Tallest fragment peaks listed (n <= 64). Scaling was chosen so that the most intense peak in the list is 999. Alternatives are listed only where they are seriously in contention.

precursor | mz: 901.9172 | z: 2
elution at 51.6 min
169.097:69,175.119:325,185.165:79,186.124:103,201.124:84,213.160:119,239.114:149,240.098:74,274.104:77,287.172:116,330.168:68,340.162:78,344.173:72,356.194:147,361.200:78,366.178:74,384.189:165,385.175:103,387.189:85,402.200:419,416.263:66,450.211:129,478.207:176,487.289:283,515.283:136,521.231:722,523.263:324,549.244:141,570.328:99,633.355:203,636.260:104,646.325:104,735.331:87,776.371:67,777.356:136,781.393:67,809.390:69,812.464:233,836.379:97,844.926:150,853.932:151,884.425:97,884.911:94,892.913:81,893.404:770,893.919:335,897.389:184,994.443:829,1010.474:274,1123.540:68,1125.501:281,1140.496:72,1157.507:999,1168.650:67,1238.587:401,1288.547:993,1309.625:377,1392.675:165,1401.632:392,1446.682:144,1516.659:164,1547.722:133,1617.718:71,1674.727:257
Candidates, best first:
1. KGTDIMYTGTVDC(cam)WR: 99%
Modifications: carbamidomethylation on C13 | Elemental formula: C77H119N21O25S2 | Calculated mass: 1801.8127 Da | Precursor mass error: +3.9 ppm | Bond coverage: 14 of 14 | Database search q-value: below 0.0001 | Protein match: ADP/ATP translocase (SLC25A5, A0A6J2E8G8) | Taxon: Zalophus californianus | Neutral mass: 1801.820 Da
Peak assignments: y9 = 1157.507; y10 = 1288.547; y8 = 994.443; y7 = 893.404; y3 = 521.231; b4 = 402.200; y11 = 1401.632; y1 = 175.119; a5 = 487.289; y14 = 1674.727; b4-H2O = 384.189; y12 = 1516.659; b5 = 515.283; b3 = 287.172; y4 = 636.260; b6 = 646.325; b2 = 186.124; b4-NH3 = 385.175; y6 = 836.379; y5 = 735.331; int(GTDI) = 387.189; int(TV) = 201.124; precursor-H2O^2+ = 892.913; y2 = 361.200; int(GTD) = 274.104; y2-NH3 = 344.173; y13 = 1617.718; b2-NH3 = 169.097; b7 = 809.390; int(TDI) = 330.168; a7 = 781.393

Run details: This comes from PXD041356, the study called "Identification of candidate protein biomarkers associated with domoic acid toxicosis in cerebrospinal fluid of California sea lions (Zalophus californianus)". The biological material was derived from Zalophus californianus. Post-mortem CSF (100 µg protein) lysed in SDS/TEAB, reduced with DTT, alkylated with chloroacetamide, S-Trap trypsin digestion, C18 cleanup; nano-LC C18 65 min gradient on Orbitrap Fusion Lumos, positive mode, DDA with HCD. Conditions of this sample: material: cerebrospinal fluid; setting: stranded animals in rehabilitation, collected post-mortem. enzyme=trypsin. Mass spectrometer: Orbitrap Fusion Lumos.